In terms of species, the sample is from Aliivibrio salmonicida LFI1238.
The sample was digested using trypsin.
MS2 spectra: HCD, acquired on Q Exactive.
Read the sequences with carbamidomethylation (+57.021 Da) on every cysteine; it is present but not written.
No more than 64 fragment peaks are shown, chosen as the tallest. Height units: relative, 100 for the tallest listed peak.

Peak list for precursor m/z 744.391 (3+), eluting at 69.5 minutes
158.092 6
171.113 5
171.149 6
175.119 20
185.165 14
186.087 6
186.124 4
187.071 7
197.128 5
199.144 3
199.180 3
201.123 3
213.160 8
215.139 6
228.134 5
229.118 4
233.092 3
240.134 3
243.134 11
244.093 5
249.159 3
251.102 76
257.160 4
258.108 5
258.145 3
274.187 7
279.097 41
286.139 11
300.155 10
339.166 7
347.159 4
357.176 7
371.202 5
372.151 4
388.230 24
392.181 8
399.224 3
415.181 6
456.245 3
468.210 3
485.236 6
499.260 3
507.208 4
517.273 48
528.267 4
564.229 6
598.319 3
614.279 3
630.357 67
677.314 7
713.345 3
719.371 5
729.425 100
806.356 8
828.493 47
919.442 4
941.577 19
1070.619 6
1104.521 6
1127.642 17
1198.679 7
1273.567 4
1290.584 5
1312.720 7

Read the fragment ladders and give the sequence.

The precursor ion (m/z 744.391, charge 3+) has a neutral mass of 2230.151 Da.

The y series is read from the C-terminus and starts from water plus a proton (19.018):
y1 175.119: +156.101 = R
y2 274.187: +99.068 = V
y3 388.230: +114.043 = N
y4 517.273: +129.043 = E
y5 630.357: +113.084 = L/I
y6 729.425: +99.068 = V
y7 828.493: +99.068 = V
y8 941.577: +113.084 = L/I
y9 1070.619: +129.042 = E
y10 1127.642: +57.023 = G
y11 1198.679: +71.037 = A
y12 1312.720: +114.041 = N
What remains between the final y ion and the whole peptide (MH+)? 918.44 = unidentified residues

Series: b; read from: N-terminus; start: a proton (1.007):
b2 279.097: +278.090 = a gap (could be D + Y, or F + M, or M + M(+15.99), in either order)
b3 392.181: +113.084 = L/I
b4 507.208: +115.027 = D
b5 564.229: +57.021 = G
b6 677.314: +113.085 = L/I
b7 806.356: +129.042 = E
b8 919.442: +113.086 = L/I
b10 1104.521: +185.079 = a gap (could be A + N, or G + Q, in either order)
b 1290.584: +186.063 = a gap (could be W, or A + D, or E + G, in either order)

Result: (278.090 Da)LDGLELNAGELVVLENVR, incomplete where a mass is shown. L is written for L/I.

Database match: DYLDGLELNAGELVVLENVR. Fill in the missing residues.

278.090 = DY (calculated 278.090)
Total: 2230.148 Da calculated, 2230.151 Da from the precursor.

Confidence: confident
Identified fragments: 175.119 is y1; 274.187 is y2; 388.230 is y3; 517.273 is y4; 630.357 is y5; 729.425 is y6; 828.493 is y7; 941.577 is y8; 1070.619 is y9; 1127.642 is y10; 1198.679 is y11; 1312.720 is y12; 279.097 is b2; 392.181 is b3; 507.208 is b4; 564.229 is b5; 677.314 is b6; 806.356 is b7; 919.442 is b8; 1104.521 is b10; 1290.584 is b12; 158.092 is y1-NH3; 257.160 is y2-NH3; 371.202 is y3-NH3; 499.260 is y4-H2O; 1273.567 is b12-NH3; 251.102 is a2; 171.113 is internal GL; 171.149 is internal VV-CO; 185.165 is internal LV-CO; 186.087 is internal NA; 187.071 is internal GE; 199.144 is internal VV; 201.123 is internal LD-CO; 213.160 is internal LV; 215.139 is internal LE-CO; 228.134 is internal LN; 229.118 is internal LD; 243.134 is internal LE; 244.093 is internal EN; 258.108 is internal AGE; 286.139 is internal LDG; 300.155 is internal GLE; 339.166 is internal ELN-H2O; 357.176 is internal ELN; 372.151 is internal NAGE; 399.224 is internal LDGL; 415.181 is internal DGLE; 456.245 is internal VLEN